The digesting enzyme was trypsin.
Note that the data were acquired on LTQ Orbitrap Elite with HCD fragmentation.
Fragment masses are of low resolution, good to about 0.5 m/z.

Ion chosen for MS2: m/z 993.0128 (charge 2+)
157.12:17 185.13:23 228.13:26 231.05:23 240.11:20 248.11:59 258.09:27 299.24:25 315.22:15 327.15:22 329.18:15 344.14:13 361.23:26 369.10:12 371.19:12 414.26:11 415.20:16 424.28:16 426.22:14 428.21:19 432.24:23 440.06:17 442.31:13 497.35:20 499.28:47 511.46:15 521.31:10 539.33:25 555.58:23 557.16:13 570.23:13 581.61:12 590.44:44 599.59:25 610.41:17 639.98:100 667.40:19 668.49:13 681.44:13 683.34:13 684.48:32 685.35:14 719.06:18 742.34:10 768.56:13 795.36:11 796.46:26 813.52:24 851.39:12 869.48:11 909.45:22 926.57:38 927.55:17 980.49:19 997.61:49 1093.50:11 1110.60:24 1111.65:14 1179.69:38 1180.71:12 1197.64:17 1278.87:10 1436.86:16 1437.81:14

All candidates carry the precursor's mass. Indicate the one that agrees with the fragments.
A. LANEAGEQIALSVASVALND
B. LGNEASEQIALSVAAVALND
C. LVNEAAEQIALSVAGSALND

Answer A: LANEAGEQIALSVASVALND. The counts of b and y ions that match are 13 for A, 4 for B and 4 for C.

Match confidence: 99%
Peak annotations: 248.11: y2 +ND; 361.23: y3 +L; 432.24: y4 +A; 185.13: b2 +LA; 299.24: b3 +N; 428.21: b4 +E; 499.28: b5 +A; 685.35: b7 +GE; 813.52: b8 +Q; 926.57: b9 +I; 997.61: b10 +A; 1110.60: b11 +L; 1197.64: b12 +S; 231.05: y2-NH3; 344.14: y3-NH3; 414.26: y4-H2O; 415.20: y4-NH3; 539.33: b6-NH3; 667.40: b7-H2O; 795.36: b8-H2O; 796.46: b8-NH3; 909.45: b9-NH3; 980.49: b10-NH3; 1093.50: b11-NH3; 1179.69: b12-H2O; 1436.86: b15-H2O; 157.12: a2; 927.55: b9+i; 1111.65: b11+i; 1180.71: b12-H2O+i